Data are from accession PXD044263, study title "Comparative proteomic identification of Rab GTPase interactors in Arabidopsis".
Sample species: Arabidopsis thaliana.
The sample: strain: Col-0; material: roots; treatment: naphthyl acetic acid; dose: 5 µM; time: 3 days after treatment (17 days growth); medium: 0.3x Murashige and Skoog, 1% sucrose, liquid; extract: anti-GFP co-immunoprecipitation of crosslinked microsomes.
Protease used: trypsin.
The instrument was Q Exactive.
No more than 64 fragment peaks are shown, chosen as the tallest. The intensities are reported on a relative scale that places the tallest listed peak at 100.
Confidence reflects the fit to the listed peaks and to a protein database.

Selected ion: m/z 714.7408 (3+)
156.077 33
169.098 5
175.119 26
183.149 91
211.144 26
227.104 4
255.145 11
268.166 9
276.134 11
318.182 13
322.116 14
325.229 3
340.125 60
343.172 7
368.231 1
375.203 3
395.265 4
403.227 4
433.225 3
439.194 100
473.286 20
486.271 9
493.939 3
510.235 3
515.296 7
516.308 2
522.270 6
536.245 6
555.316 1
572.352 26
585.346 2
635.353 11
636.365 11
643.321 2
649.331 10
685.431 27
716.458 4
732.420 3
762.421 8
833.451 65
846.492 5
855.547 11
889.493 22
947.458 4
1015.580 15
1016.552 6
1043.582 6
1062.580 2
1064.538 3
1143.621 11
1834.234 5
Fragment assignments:
  439.194 b4+
  183.149 internal-PI-CO
  833.451 b8+
  340.125 b3+
  156.077 y1+
  211.144 internal-PI
  889.493 y8+
  322.116 b3-H2O+
  318.182 internal-IGF
  255.145 y2+
  276.134 internal-GFA
  649.331 b6+
  486.271 internal-PIGFA
  268.166 internal-PIG
  762.421 b7+
  515.296 y4+
  1043.582 b10+
  536.245 b5+
  169.098 internal-AP
  395.265 internal-PILA
  375.203 internal-GFAV
  368.231 y3+
Proposed peptide: DSHVPILAPLPIGFAVFLVH (high, 99%)
Elemental formula: C105H160N24O24
Precursor mass error: -1.5 ppm
Explained intensity: 69%
Cleavages seen: 12 of 19
Measured neutral mass: 2141.201 Da
Cleavage: one end was not made by the enzyme
Order taken from the database: D1-H3, P9-L10, P11-I12, G13-V16